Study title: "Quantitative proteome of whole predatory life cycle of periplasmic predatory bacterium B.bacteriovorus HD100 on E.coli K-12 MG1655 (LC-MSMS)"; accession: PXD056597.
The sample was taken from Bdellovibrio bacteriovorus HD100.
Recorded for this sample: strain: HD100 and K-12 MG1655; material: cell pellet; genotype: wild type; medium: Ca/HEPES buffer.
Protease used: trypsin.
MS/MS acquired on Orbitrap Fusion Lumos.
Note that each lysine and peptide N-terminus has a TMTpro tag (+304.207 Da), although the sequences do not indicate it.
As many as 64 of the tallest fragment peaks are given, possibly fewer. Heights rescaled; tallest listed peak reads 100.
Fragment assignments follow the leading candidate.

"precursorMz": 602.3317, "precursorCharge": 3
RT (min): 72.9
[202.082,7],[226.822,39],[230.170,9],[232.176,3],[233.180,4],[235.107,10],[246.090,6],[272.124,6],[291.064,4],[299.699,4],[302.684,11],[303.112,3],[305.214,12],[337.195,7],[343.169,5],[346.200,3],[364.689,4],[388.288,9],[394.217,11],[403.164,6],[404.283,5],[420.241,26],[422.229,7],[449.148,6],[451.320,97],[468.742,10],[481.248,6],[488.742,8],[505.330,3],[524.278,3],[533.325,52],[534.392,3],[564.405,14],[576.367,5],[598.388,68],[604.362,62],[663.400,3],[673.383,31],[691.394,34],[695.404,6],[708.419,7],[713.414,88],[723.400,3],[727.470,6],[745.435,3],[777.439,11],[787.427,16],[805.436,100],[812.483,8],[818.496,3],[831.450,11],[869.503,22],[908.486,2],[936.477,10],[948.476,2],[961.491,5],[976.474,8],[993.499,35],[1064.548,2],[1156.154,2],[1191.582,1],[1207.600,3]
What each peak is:
y1+	451.32
y2+	598.39
y2++	299.70
y3+	713.41
y4+	812.48
y5+	869.50
b1+	420.24
b2+	533.33
b3+	604.36
b4+	691.39
b5+	805.44
b6+	936.48
b7+	993.50
b9+	1207.60
y3-H2O+	695.40
b4-H2O+	673.38
b5-H2O+	787.43
b7-NH3+	976.47
a2+	505.33
a3+	576.37
a4+	663.40
a5+	777.44
a6+	908.49
int SN	202.08
int NM	246.09
int GVD	272.12
int NMG	303.11
int MGVD	403.16
cleaved tag	305.21
What it could be:
1. DLASNMGVDFK - 0.99
Modified residues: only the fixed ones
Calculated mass: 1803.9686 Da
Explained intensity: 77%
Backbone bonds with an ion: 10 of 10
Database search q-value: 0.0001
From protein: Glutamine-dependent NAD(+) synthetase (nadE, Q6MGT5)
Precursor neutral mass: 1803.973 Da
Stretches of unproven order: none